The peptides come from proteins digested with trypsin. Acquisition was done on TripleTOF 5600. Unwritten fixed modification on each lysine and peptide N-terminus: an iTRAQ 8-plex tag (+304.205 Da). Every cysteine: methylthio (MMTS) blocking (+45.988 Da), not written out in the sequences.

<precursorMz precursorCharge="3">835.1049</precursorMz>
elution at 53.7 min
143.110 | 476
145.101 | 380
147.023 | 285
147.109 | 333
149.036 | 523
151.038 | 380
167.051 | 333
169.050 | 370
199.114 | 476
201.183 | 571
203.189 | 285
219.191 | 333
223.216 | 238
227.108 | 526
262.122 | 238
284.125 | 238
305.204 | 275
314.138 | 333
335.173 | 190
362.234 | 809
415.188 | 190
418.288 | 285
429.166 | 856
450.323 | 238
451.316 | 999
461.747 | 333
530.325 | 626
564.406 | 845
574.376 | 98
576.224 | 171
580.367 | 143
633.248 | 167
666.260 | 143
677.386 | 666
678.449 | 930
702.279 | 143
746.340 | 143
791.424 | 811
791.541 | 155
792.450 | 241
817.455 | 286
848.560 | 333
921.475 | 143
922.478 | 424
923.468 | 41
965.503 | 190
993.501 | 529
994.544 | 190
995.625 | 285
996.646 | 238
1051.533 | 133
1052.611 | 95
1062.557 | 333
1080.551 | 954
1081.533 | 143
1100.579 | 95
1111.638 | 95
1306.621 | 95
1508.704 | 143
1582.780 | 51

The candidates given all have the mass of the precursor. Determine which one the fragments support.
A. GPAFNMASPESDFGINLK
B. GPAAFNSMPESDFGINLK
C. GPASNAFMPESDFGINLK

A, which is GPAFNMASPESDFGINLK.

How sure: 0.99
What each peak is: y1 at 451.316, b8 at 1080.551, y3 at 678.449, y2 at 564.406, b5 at 791.424, b1 at 362.234, b4 at 677.386, b3 at 530.325, b7 at 993.501, b6 at 922.478, y17-H2O++ at 1062.557, internal SPE at 314.138, y5 at 848.560, y6 at 995.625, internal FN at 262.122, y4 at 791.541, b12 at 1508.704, b10 at 1306.621